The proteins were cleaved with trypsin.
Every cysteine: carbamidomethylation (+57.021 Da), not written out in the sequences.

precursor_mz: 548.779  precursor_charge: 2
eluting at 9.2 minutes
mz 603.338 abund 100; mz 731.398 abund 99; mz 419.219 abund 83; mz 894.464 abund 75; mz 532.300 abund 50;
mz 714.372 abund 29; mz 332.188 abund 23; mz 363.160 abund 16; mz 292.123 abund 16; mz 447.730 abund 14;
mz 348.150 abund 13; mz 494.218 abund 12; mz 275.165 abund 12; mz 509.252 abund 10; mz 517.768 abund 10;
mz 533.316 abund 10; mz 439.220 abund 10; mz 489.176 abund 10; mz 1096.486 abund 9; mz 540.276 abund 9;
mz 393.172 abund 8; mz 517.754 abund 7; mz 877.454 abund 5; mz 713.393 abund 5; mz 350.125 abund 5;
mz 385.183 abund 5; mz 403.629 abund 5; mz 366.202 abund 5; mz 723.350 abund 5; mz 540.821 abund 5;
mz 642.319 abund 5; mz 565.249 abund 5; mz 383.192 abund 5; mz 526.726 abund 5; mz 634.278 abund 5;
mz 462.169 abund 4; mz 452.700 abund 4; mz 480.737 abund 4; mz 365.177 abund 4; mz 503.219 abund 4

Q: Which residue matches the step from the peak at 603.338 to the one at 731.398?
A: A gap of 128.060 fits glutamine (Q), residue mass 128.059.

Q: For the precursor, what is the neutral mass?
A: The calculation (m/z − 1.00728) × 2 returns 1095.543 Da.

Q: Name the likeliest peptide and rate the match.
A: TTYQAISGAGK
Confidence in the match: firm
Close rivals: none close

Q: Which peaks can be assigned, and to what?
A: y3 = 275.17 | internal YQ = 292.12 | y4 = 332.19 | b3-H2O = 348.15 | internal YQA = 363.16 | y8²⁺ = 366.20 | internal TYQ = 393.17 | y5 = 419.22 | y9-NH3²⁺ = 439.22 | y9²⁺ = 447.73 | b4 = 494.22 | y6 = 532.30 | prec-NH3²⁺ = 540.28 | b5 = 565.25 | y7 = 603.34 | y8-H2O = 713.39 | y8-NH3 = 714.37 | y8 = 731.40 | y9 = 894.46

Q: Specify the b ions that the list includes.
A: b4 and b5.